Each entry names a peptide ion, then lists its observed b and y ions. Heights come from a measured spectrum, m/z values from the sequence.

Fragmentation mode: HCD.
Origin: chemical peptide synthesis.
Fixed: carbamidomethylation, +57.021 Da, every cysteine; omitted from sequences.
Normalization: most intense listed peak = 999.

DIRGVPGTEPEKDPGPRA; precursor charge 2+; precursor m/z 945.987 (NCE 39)
343.209 20 y3
385.219 30 b3
400.230 20 y4
442.241 20 b4
497.283 999 y5
541.309 20 b5
888.474 10 y17++
925.474 30 b9
966.500 20 y9
1279.664 50 b12
1350.665 20 y13
1394.691 60 b13

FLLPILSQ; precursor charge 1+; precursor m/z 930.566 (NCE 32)
147.076 90 y1
234.108 110 y2
261.160 629 b2
347.193 250 y3
374.244 160 b3
460.277 50 y4
471.297 370 b4
557.329 999 y5
584.381 160 b5
670.413 370 y6
697.465 30 b6

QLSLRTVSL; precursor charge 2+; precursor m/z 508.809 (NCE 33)
132.102 589 y1
219.134 440 y2
242.150 150 b2
443.261 170 b8++
575.351 170 y5
688.435 160 y6
775.467 999 y7
798.483 60 b7
885.515 130 b8
888.551 110 y8

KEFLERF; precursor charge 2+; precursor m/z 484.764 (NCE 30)
166.086 60 y1
258.145 90 b2
322.187 90 y2
402.224 70 b6++
405.213 50 b3
451.230 120 y3
518.297 20 b4
564.314 260 y4
647.340 20 b5
711.382 999 y5
840.425 959 y6

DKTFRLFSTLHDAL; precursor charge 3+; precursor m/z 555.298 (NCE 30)
132.102 135 y1
203.139 122 y2
244.129 270 b2
318.166 54 y3
324.677 41 b5++
345.177 68 b3
381.219 41 b6++
455.225 189 y4
498.269 41 b8++
548.793 41 b9++
568.309 54 y5
605.335 108 b10++
648.346 149 b5
660.359 257 y11++
673.864 162 b11++
710.883 999 y12++
731.378 203 b12++
756.389 81 y7
761.430 68 b6
766.896 81 b13++
1209.663 81 b10

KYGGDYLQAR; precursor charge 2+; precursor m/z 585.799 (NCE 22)
175.119 49 y1
246.156 37 y2
292.166 271 b2
349.187 25 b3
374.215 37 y3
487.299 37 y4
521.235 210 b5
521.751 148 y9++
650.362 284 y5
684.299 25 b6
765.389 37 y6
797.383 25 b7
822.410 62 y7
879.432 715 y8
925.441 12 b8
996.479 25 b9
1042.495 999 y9

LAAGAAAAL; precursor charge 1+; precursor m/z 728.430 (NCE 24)
185.128 20 b2
256.166 80 b3
313.187 40 b4
384.224 80 b5
455.261 420 b6
473.272 120 y6
526.298 909 b7
597.336 999 b8

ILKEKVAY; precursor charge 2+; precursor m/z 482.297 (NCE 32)
182.081 390 y1
227.175 180 b2
253.118 180 y2
352.187 20 y3
356.242 10 b6++
369.213 300 y6++
391.760 40 b7++
425.755 360 y7++
480.282 170 y4
484.313 70 b4
609.324 300 y5
612.408 40 b5
711.476 70 b6
737.419 999 y6
782.513 70 b7
850.503 290 y7

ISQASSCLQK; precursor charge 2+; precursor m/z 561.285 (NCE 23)
147.113 200 y1
201.123 280 b2
275.171 100 y2
329.182 190 b3
361.679 30 y6++
388.255 50 y3
400.219 300 b4
461.227 999 y8++
487.251 70 b5
504.743 659 y9++
548.286 110 y4
574.283 20 b6
635.318 280 y5
722.350 779 y6
734.314 20 b7
793.387 859 y7
847.398 30 b8
921.446 350 y8
975.456 90 b9
1008.478 370 y9

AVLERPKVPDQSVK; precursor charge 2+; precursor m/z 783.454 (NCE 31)
147.113 280 y1
171.113 250 b2
246.181 160 y2
284.197 60 b3
333.213 290 y3
461.272 639 y4
569.341 330 b5
577.338 170 y10++
617.351 110 b11++
660.867 300 b12++
673.352 879 y6
698.401 110 y12++
710.401 519 b13++
747.936 70 y13++
772.420 120 y7
794.488 210 b7
893.557 999 b8
997.568 160 y9
1105.636 929 b10
1153.669 70 y10
1233.695 180 b11
1320.727 90 b12
1395.795 50 y12

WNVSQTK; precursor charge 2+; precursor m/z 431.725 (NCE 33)
147.113 224 y1
248.160 465 y2
301.130 224 b2
376.219 121 y3
463.251 999 y4
562.320 637 y5
676.362 982 y6

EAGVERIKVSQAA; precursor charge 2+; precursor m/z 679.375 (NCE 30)
161.092 150 y2
201.087 410 b2
258.108 470 b3
289.151 220 y3
357.177 190 b4
376.183 480 y4
475.251 210 y5
491.788 180 b9++
535.304 220 b10++
579.336 310 y11++
599.333 490 b11++
603.346 240 y6
614.854 549 y12++
634.852 490 b12++
642.321 290 b6
755.405 370 b7
883.500 709 b8
982.568 999 b9
1001.574 250 y9
1069.600 350 b10
1157.664 210 y11

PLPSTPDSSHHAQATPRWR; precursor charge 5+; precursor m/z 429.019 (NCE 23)
175.119 20 y1
211.144 160 b2
308.197 20 b3
374.869 70 y9+++
395.229 100 b4
420.555 60 y10+++
449.566 50 y11+++
457.751 30 y7++
478.576 310 y12+++
493.270 110 y8++
496.277 80 b5
516.919 420 y13+++
542.262 30 b16+++
549.270 999 y14+++
561.799 120 y9++
582.952 40 y15+++
611.963 40 y16+++
630.329 20 y10++
717.361 30 y12++
774.874 20 y13++

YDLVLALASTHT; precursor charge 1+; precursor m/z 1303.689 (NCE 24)
257.124 110 y2
445.204 460 y4
516.241 500 y5
629.325 330 y6
675.371 310 b6
700.362 400 y7
788.455 430 b7
813.446 260 y8
859.492 629 b8
946.524 250 b9
1025.599 310 y10
1184.631 999 b11